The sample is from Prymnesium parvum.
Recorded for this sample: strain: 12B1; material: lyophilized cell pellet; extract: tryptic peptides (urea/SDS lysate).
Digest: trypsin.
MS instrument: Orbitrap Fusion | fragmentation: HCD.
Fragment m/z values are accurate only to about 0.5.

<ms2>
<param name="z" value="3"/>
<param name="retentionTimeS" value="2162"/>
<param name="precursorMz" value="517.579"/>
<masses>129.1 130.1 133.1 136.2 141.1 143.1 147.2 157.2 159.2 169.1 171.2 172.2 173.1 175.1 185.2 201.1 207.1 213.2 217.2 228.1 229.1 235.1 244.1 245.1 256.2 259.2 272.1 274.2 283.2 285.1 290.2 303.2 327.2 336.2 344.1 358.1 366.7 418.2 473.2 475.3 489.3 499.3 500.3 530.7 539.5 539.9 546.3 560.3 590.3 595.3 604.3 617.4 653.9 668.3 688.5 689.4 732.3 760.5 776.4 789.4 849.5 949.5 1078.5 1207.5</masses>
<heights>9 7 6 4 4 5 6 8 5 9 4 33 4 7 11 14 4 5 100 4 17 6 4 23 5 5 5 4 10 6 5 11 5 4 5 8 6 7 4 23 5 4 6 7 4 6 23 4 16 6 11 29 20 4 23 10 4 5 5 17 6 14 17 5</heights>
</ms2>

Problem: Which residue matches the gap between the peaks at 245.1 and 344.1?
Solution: That is a gap of 99.0, so it matches valine (V) (residue mass 99.1).

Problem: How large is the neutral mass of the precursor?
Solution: That works out to 1549.715 Da: (m/z − 1.00728) × 3.

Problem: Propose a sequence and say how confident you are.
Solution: MIVEEC[Carbamidomethyl]TAAAGDRK 99%

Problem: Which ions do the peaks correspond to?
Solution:
m/z 147.2: y1
m/z 303.2: y2
m/z 418.2: y3
m/z 475.3: y4
m/z 546.3: y5
m/z 617.4: y6
m/z 688.5: y7
m/z 789.4: y8
m/z 949.5: y9
m/z 1078.5: y10
m/z 539.9: y10++
m/z 1207.5: y11
m/z 604.3: y11++
m/z 653.9: y12++
m/z 245.1: b2
m/z 344.1: b3
m/z 473.2: b4
m/z 129.1: y1-H2O
m/z 217.2: a2
m/z 689.4: y7 M+1

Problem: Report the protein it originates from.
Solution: phosphoenolpyruvate carboxylase (AB1Y20_013305, A0AB34IN59), residues 324 to 337.

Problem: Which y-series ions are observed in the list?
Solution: y1, y2, y3, y4, y5, y6, y7, y8, y9, y10, y11 and y12.